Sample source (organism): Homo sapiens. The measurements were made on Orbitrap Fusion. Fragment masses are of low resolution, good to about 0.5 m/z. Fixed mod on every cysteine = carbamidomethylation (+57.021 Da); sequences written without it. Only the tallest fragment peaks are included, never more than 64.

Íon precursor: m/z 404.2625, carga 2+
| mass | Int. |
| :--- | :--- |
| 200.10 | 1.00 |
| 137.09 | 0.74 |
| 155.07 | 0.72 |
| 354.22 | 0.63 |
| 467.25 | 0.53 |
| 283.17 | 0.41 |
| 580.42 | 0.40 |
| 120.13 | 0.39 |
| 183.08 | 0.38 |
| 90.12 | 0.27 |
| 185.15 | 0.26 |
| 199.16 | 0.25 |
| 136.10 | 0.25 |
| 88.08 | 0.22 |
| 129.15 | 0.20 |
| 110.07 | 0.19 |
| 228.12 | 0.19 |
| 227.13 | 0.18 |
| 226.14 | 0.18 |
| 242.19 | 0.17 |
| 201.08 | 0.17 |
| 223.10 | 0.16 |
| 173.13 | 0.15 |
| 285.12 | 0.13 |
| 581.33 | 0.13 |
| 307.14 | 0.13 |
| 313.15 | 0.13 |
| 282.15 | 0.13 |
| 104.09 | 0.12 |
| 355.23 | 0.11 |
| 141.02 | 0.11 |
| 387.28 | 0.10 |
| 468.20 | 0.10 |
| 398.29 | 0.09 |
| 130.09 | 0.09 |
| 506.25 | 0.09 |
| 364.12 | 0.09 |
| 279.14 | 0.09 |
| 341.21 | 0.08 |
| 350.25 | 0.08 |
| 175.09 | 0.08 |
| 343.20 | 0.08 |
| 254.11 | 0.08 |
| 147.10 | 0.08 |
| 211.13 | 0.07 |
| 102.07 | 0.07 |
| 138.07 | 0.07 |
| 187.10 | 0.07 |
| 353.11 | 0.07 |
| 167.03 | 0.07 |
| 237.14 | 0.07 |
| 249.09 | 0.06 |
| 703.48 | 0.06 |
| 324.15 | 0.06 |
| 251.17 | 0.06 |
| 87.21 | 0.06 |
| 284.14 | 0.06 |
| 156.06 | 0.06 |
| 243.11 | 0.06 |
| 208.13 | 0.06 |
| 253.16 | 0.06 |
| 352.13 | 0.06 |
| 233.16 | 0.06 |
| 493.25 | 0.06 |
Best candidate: NLLLAGAK[Label:13C(6)15N(2)] - firm, 99%
Formula: C30[13C]6H66N8[15N]2O10
Calculated monoisotopic mass: 806.5105 Da
Error: -0.1 ppm
Backbone bonds with an ion: 6 of 7
Explained peaks:
  137.09 y1-H2O
  155.07 y1
  200.10 a2
  208.13 y2-H2O
  211.13 b2-NH3
  226.14 y2
  228.12 b2
  283.17 y3
  313.15 a3
  324.15 b3-NH3
  341.21 b3
  354.22 y4
  355.23 y4 13C
  467.25 y5
  468.20 y5 13C
  580.42 y6
  581.33 y6 13C